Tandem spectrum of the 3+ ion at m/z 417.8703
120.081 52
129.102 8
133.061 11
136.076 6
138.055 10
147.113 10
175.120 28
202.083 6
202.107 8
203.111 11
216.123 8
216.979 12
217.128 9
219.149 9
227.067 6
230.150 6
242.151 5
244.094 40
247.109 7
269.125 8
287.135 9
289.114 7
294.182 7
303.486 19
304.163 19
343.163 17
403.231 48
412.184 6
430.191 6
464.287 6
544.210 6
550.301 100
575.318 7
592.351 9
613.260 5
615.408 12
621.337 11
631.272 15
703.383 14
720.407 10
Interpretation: DQVSNSAFVER [99%]
Modifications: none; Molecular formula: C52H82N16O20; Calculated mass: 1250.5891 Da; Mass error: -0.0 ppm; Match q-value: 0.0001; Protein match: Heat shock protein 83 (Hsp83, P02828); Protein's organism: Drosophila melanogaster; Order taken from the database: D1-Q2, N5-S6
Annotated peaks: Imm-F at 120.081, y1 at 175.120, internal SN at 202.083, b2-17 at 227.067, b2 at 244.094, y2-17 at 287.135, internal SNS at 289.114, y2 at 304.163, b3 at 343.163, y3 at 403.231, b4-18 at 412.184, b4 at 430.191, y4 at 550.301, b6-18 at 613.260, y5 at 621.337, b6 at 631.272

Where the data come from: The sample under study is from Drosophila melanogaster. Experimental condition: material: cultured cells; medium: Schneider's Drosophila medium; time: 48 h. Digested with trypsin. Instrument and fragmentation method: Q Exactive HF, HCD.